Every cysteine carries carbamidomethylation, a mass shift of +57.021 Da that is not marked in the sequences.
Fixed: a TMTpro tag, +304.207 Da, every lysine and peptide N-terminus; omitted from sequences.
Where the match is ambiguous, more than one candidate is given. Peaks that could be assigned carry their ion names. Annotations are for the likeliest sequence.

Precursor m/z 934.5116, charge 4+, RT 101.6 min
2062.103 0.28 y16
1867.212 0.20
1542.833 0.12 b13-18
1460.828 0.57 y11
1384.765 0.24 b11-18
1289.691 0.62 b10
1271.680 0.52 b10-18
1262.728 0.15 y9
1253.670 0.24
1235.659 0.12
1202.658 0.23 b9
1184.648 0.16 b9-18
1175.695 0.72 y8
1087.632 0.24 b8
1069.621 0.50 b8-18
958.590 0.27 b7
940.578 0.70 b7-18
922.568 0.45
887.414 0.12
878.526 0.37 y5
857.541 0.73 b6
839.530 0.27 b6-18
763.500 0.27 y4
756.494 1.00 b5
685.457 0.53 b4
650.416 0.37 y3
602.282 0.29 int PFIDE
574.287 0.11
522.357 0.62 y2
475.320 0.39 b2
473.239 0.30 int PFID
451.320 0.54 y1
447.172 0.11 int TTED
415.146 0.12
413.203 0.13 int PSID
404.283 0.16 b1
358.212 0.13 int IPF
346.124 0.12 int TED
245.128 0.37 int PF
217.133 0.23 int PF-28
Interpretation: VAPLATTEDSLASIPFIDEPTSPSIDLQAK - 99%
Modified residues: only the fixed ones; Molecular formula: C155[13C]14H274N34[15N]4O55; Mass error: +0.3 ppm; Backbone bonds with an ion: 18 of 29; Source protein: Rho GTPase activating protein 23 (Arhgap23, F1M2D4); Species: Rattus norvegicus; Order not fixed by the main ion series: P3-L4, L11-I14, P15-E19, P20-T21, P23-I25

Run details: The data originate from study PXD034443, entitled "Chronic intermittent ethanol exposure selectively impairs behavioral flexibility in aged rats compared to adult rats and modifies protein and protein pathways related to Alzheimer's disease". The sample is from Rattus norvegicus. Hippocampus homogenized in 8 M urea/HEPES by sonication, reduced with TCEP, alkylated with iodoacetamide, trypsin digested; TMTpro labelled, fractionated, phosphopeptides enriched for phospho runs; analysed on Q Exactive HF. Conditions of this sample: material: hippocampus; time: aged (70 weeks old at start); tmt mix: ethanol gavage and water gavage rats; fraction: 24. Digestion: trypsin. Measured on Q Exactive HF.